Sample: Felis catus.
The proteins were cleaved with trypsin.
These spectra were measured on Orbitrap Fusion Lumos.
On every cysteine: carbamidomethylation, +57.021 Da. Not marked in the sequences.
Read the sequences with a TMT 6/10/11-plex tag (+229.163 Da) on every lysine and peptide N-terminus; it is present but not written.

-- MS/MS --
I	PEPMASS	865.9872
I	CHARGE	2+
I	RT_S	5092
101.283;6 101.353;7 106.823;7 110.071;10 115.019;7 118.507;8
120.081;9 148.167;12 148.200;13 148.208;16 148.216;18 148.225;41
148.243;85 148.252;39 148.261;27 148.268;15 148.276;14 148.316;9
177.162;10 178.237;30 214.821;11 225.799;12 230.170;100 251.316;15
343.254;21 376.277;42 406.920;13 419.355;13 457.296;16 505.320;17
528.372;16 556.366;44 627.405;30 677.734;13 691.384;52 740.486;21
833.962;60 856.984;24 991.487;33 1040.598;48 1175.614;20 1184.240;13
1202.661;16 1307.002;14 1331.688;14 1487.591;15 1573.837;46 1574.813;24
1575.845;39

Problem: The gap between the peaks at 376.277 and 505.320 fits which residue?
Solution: Difference 129.043, in line with glutamate (E) (residue mass 129.043).

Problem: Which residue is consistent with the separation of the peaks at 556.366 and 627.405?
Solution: That is a gap of 71.039, so it matches alanine (A) (residue mass 71.037).

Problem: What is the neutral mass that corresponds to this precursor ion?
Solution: 1729.960 Da = 2 × (m/z − 1.00728).

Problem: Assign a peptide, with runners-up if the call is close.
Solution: {"GLGVALGQDGEEK": "high"}

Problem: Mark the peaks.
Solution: 230.170 cleaved tag, 691.384 y4, 1040.598 b9, 556.366 b4, 376.277 y1, 991.487 y7, 627.405 b5, 856.984 p-H2O 2+, 740.486 b6, 1175.614 y9, 505.320 y2, 528.372 a4, 457.296 b3

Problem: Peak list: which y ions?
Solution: y1, y2, y4, y7 and y9.

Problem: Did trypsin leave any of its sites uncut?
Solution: None present.

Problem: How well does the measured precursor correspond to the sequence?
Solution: The m/z calculates to 865.9881, so the error is -1.0 ppm.

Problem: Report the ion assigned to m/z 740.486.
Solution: At m/z 740.486 the ion is b6, which denotes the first 6 residues (GLGVAL), charge 1+.